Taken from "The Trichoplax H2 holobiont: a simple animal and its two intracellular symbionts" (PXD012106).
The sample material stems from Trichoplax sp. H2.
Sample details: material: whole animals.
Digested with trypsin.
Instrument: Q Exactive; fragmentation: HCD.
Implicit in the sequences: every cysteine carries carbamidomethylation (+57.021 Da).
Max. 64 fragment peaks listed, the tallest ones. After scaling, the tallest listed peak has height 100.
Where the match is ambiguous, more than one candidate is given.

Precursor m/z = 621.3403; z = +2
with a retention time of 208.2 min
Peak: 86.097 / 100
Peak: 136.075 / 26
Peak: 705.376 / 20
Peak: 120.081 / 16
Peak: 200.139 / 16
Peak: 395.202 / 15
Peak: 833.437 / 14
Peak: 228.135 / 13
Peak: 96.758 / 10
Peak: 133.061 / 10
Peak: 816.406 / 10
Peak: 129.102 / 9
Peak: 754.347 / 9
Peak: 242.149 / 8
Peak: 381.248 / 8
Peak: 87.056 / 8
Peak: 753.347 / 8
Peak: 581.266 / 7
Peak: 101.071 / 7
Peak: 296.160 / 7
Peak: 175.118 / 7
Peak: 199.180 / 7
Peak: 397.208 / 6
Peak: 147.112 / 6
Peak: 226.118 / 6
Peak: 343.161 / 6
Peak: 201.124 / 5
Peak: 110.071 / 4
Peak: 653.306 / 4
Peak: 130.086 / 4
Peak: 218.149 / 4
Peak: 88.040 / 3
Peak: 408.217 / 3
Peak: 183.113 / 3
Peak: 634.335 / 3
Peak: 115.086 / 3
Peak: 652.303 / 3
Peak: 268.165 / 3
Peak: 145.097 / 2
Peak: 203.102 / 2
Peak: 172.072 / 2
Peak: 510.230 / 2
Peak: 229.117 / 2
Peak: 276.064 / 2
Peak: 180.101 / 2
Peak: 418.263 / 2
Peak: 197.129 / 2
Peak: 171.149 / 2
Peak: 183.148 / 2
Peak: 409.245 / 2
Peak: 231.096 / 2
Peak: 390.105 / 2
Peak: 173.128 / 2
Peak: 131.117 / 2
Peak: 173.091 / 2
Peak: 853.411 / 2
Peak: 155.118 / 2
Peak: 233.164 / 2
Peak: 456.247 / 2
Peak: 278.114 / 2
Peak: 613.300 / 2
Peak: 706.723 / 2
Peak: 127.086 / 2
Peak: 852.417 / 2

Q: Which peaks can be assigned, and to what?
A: 147.11 (y1) | 218.15 (y2) | 418.26 (y4) | 634.34 (y6) | 705.38 (y7) | 833.44 (y8) | 296.16 (b3) | 409.25 (b4) | 129.10 (y1-H2O) | 130.09 (y1-NH3) | 200.14 (y2-H2O) | 201.12 (y2-NH3) | 816.41 (y8-NH3) | 408.22 (y8-H2O(2+)) | 268.17 (a3) | 381.25 (a4) | 145.10 (AT-CO internal) | 173.09 (AT internal) | 242.15 (IQ internal) | 86.10 (L/I immonium) | 88.04 (D immonium) | 101.07 (Q immonium)

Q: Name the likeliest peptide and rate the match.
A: {"[-17.0265]-QAIIQATDTVAK": "99%"}

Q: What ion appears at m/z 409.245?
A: m/z 409.245, ion b4, the first 4 residues (QAII), charge 1+.

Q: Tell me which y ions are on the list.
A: y1, y2, y4, y6, y7 and y8.

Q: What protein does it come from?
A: FERM domain-containing protein (TRIADDRAFT_19795, B3RHY4, Trichoplax adhaerens), residues 1454 to 1465.